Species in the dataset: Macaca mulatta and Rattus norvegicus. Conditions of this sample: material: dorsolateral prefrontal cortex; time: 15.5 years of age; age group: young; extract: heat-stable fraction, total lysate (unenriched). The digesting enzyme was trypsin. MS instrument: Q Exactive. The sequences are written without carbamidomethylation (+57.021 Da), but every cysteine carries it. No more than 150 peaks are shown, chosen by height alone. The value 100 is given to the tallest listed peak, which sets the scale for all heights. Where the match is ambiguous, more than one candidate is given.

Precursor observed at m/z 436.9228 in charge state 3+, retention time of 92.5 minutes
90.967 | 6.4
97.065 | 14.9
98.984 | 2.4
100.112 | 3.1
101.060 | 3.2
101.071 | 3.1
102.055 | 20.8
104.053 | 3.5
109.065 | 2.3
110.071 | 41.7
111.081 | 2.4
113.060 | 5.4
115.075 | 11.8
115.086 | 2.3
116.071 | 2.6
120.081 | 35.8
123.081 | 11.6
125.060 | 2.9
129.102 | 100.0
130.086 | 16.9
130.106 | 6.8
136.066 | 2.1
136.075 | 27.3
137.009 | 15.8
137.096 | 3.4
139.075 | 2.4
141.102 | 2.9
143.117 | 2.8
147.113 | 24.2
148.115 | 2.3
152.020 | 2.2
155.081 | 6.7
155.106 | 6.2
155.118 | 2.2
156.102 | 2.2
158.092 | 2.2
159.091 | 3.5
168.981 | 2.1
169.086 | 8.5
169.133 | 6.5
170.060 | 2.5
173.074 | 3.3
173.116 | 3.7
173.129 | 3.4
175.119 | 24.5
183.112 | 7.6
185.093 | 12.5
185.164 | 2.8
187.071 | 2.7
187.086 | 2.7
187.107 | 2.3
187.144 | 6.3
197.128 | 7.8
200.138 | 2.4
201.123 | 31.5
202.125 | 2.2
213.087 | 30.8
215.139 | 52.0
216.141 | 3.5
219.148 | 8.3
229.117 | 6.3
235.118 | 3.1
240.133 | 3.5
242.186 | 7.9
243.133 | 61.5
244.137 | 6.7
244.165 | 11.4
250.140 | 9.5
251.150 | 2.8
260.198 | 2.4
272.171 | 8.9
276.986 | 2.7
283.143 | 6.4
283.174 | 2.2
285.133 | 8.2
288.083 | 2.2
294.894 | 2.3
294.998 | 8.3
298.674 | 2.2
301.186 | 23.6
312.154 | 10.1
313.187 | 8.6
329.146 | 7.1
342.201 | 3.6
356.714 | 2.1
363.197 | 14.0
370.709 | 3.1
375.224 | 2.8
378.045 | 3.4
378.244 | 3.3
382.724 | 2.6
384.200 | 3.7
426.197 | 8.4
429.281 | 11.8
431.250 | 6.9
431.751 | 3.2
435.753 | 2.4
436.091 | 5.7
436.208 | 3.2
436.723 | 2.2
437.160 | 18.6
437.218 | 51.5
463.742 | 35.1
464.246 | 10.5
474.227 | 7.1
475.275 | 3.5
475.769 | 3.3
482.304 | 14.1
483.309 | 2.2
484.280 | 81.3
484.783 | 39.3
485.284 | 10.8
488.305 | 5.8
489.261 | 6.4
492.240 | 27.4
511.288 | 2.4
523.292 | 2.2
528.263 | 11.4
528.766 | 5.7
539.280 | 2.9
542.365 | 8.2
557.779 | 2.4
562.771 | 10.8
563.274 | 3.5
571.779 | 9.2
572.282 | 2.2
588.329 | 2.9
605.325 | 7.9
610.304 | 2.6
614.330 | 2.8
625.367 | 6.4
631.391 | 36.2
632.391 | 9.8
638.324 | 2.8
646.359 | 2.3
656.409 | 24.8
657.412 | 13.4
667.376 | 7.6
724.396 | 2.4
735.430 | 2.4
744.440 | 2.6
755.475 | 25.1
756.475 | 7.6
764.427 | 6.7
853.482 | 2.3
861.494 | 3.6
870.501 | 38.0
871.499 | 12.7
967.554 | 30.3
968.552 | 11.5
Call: IEVPDVNIKGPK
Probability correct: 99%
Mods: none; Molecular formula: C59H101N15O18; Bonds covered: 10 of 11; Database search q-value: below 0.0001; Residues whose order the peaks leave open: I1-E2
Peak assignments:
- y1, 147.11
- y2, 244.17
- y3, 301.19
- y4, 429.28
- y5, 542.37
- y6, 656.41
- y7, 755.48
- y7 2+, 378.24
- y8, 870.50
- y9, 967.55
- y9 2+, 484.28
- b2, 243.13
- b3, 342.20
- y1-H2O, 129.10
- y1-NH3, 130.09
- y3-H2O, 283.17
- y8-NH3, 853.48
- y9-H2O 2+, 475.28
- y9-NH3 2+, 475.77
- a2, 215.14
- parent-NH3 3+, 431.25
- internal VPD, 312.15
- internal DVN, 329.15
- internal PDVN, 426.20
- internal PDVNI, 539.28
- internal PDVNIK, 667.38
- immonium E, 102.06
- y1-H2O M+1, 130.11
- y1 M+1, 148.12
- a2 M+1, 216.14
- b2 M+1, 244.14
- y9 2+ M+1, 484.78
- y9 2+ M+2, 485.28
- y6 M+1, 657.41
- y7 M+1, 756.48
- y8 M+1, 871.50
- y9 M+1, 968.55